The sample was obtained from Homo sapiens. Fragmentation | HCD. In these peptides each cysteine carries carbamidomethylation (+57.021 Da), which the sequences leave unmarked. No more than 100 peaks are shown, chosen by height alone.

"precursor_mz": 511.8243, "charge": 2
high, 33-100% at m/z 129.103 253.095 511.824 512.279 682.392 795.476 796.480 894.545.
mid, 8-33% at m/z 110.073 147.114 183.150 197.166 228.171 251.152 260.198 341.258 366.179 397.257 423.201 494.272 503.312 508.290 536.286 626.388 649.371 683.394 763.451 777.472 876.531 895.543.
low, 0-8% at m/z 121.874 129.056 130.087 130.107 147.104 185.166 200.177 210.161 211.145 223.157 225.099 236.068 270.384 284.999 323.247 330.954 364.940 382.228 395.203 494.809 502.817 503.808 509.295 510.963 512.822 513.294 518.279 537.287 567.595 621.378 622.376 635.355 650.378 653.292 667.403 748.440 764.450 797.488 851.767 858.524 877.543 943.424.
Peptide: KVIGIDHIK, 99%
Chemical formula: C47H83N13O12; Precursor mass error: +5.5 ppm; Cleavages seen: 6 of 8; Protein match: Protein-L-isoaspartate(D-aspartate) O-methyltransferase (PCMT1, P22061); Protein positions: 105-113; Protein's organism: Homo sapiens; Order not fixed by the main ion series: G4-D6
Annotation:
129.103 → y1-H2O
795.476 → y7
511.824 → p(2+)
253.095 → DH internal
796.480 → y7 iso1
682.392 → y6
894.545 → y8
366.179 → IDH internal
895.543 → y8 iso1
397.257 → y3
683.394 → y6 iso1
260.198 → y2
228.171 → b2
494.272 → y4-H2O
763.451 → b7
777.472 → y7-H2O
626.388 → b6
423.201 → GIDH internal
147.114 → y1
251.152 → HI internal
876.531 → b8
110.073 → immonium H
503.312 → p-NH3(2+)
341.258 → b3
223.157 → HI-CO internal
211.145 → b2-NH3
382.228 → b7(2+)
797.488 → y7 iso2
130.087 → y1-NH3
764.450 → b7 iso1
323.247 → b3-H2O
502.817 → p-H2O(2+)
225.099 → DH-CO internal
130.107 → y1-H2O iso1
210.161 → b2-H2O
858.524 → b8-H2O
200.177 → a2